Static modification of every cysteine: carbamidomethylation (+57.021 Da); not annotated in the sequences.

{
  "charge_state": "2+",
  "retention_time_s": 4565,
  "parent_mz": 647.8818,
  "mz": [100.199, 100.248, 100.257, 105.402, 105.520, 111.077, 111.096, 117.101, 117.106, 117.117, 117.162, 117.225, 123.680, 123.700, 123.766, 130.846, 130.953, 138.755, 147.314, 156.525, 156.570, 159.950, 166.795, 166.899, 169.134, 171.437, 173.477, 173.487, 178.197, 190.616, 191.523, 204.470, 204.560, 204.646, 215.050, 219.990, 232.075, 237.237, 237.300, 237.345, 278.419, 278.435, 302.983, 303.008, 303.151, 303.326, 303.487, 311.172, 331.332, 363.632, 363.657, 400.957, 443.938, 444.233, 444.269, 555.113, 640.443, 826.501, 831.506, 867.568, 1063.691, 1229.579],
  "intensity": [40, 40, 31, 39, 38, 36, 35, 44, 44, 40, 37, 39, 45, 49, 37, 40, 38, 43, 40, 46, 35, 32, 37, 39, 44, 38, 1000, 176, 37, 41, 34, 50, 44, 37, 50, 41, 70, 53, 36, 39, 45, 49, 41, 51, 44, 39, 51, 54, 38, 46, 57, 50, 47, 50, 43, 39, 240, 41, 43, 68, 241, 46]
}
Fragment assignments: 640.44 is y6, 867.57 is y8, 1063.69 is y10, 232.08 is b2
Interpretation: ACPVNIPVLALK
Confidence: 90%
Modifications: only the fixed ones
Molecular formula: C59H103N15O15S
Monoisotopic mass: 1293.7479 Da
Bonds covered: 3 of 11
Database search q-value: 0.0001
Protein match: Hydrogenase, iron-sulfur cluster-binding subunit, putative (DVU_2401, Q729F0)
Species: Nitratidesulfovibrio vulgaris
Precursor neutral mass: 1293.749 Da

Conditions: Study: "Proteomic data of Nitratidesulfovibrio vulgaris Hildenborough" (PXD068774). Sample species: Nitratidesulfovibrio vulgaris str. Hildenborough. Sample conditions: strain: Hildenborough DSM 644; material: whole cell pellet; treatment: no sulfamethoxazole; dose: 0 µM; medium: hydrogen, acetate, sulfate; time: day 31, late stationary phase; extract: tryptic digest of crude extract. Cleaved with trypsin. These are HCD spectra acquired on Orbitrap Fusion.